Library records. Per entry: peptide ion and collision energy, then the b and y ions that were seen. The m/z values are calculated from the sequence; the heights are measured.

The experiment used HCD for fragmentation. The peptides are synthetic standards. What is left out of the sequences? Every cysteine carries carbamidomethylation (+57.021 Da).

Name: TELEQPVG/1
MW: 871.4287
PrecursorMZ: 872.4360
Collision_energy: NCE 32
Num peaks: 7
175.108 14 y2+
231.098 100 b2+
272.160 81 y3+
344.182 55 b3+
473.224 43 b4+
601.283 8 b5+
698.336 5 b6+

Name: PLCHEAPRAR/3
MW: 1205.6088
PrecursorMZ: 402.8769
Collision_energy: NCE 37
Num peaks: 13
175.119 50 y1+
211.144 19 b2+
246.156 16 y2+
250.159 5 y4++
285.677 38 y5++
350.198 22 y6++
418.728 100 y7++
498.743 87 y8++
499.310 20 y4+
555.285 58 y9++
570.347 42 y5+
699.390 28 y6+
836.449 11 y7+

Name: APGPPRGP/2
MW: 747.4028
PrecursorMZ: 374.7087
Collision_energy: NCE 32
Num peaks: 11
116.071 2 y1+
169.097 12 b2+
213.627 4 y4++
226.119 4 b3+
262.153 51 y5++
329.193 6 y3+
339.190 31 y7++
426.246 63 y4+
523.299 30 y5+
580.320 100 y6+
677.373 11 y7+

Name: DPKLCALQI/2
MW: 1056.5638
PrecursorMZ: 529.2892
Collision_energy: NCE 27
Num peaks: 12
132.102 34 y1+
260.160 27 y2+
307.652 8 b5++
341.182 6 b3+
343.171 30 b6++
399.713 17 b7++
454.266 13 b4+
463.742 13 b8++
614.297 12 b5+
685.334 94 b6+
798.418 100 b7+
926.476 27 b8+

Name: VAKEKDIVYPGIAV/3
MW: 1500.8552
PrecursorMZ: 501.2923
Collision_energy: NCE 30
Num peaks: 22
118.086 100 y1+
171.113 19 b2+
189.123 92 y2+
299.208 2 b3+
302.207 1 y3+
428.250 6 b4+
442.266 2 b8++
456.282 4 y5+
523.798 21 b9++
537.813 2 y10++
556.345 2 b5+
572.324 11 b10++
600.835 89 b11++
619.345 3 y6+
657.377 29 b12++
671.372 2 b6+
692.895 9 b13++
784.456 7 b7+
883.525 16 b8+
1046.588 33 b9+
1143.641 4 b10+
1200.662 20 b11+

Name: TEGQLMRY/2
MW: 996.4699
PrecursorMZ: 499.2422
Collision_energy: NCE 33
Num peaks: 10
182.081 4 y1+
231.098 25 b2+
288.119 3 b3+
338.182 9 y2+
416.178 2 b4+
469.223 17 y3+
582.307 25 y4+
710.365 10 y5+
767.387 100 y6+
896.429 10 y7+

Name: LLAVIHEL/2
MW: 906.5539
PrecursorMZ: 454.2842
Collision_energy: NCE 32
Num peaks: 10
132.102 4 y1+
227.175 36 b2+
261.145 1 y2+
298.213 7 b3+
397.281 2 b4+
398.203 100 y3+
511.287 20 y4+
610.356 12 y5+
681.393 54 y6+
794.477 13 y7+

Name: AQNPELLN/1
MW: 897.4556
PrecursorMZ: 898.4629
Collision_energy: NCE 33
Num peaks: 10
133.061 7 y1+
200.103 76 b2+
246.145 10 y2+
314.146 67 b3+
359.229 16 y3+
540.241 31 b5+
585.324 100 y5+
653.325 38 b6+
699.367 9 y6+
766.409 20 b7+

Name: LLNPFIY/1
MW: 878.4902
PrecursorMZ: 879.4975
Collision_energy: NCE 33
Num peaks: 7
227.175 62 b2+
295.165 55 y2+
341.218 82 b3+
438.271 33 b4+
539.286 100 y4+
585.340 57 b5+
698.424 15 b6+

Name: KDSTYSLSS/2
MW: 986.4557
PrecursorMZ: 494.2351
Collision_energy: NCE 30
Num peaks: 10
106.050 51 y1+
193.082 100 y2+
244.129 8 b2+
331.161 8 b3+
341.656 7 b6++
441.714 12 b8++
595.272 19 b5+
682.304 55 b6+
795.388 76 b7+
882.420 14 b8+

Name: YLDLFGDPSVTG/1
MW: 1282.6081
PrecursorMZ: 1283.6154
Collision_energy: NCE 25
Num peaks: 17
276.155 2 y3+
277.155 3 b2+
392.182 24 b3+
460.240 99 y5+
505.266 21 b4+
575.267 12 y6+
632.289 17 y7+
652.334 26 b5+
709.356 7 b6+
779.357 24 y8+
824.383 100 b7+
892.441 9 y9+
921.435 4 b8+
1007.468 6 y10+
1008.467 18 b9+
1107.536 55 b10+
1208.583 24 b11+

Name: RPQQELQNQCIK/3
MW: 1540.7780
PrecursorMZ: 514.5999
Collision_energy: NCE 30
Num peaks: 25
147.113 14 y1+
254.161 48 b2+
255.643 6 b4++
260.197 5 y2+
320.164 16 b5++
331.668 2 y5++
376.706 7 b6++
382.220 21 b3+
395.697 2 y6++
420.228 15 y3+
440.735 3 b7++
452.239 1 y7++
497.757 2 b8++
510.278 28 b4+
548.286 10 y4+
561.786 3 b9++
639.321 100 b5+
641.802 2 b10++
662.329 49 y5+
752.405 27 b6+
790.388 36 y6+
880.464 7 b7+
903.472 7 y7+
994.506 2 b8+
1032.514 2 y8+

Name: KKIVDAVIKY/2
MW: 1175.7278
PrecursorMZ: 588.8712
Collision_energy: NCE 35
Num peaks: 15
182.081 30 y1+
257.197 33 b2+
310.176 100 y2+
370.281 26 b3+
423.260 22 y3+
469.350 19 b4+
524.824 7 y9++
584.377 11 b5+
593.366 11 y5+
655.414 33 b6+
708.393 11 y6+
754.482 100 b7+
807.461 15 y7+
867.566 74 b8+
920.545 30 y8+

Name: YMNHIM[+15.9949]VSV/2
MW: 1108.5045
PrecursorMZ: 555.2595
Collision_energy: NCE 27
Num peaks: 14
118.086 26 y1+
205.118 100 y2+
304.187 7 y3+
403.670 53 b6++
451.222 4 y4+
453.204 20 b7++
496.720 49 b8++
546.213 11 b4+
659.297 21 b5+
806.332 85 b6+
815.408 11 y7+
905.401 84 b7+
946.448 6 y8+
992.433 25 b8+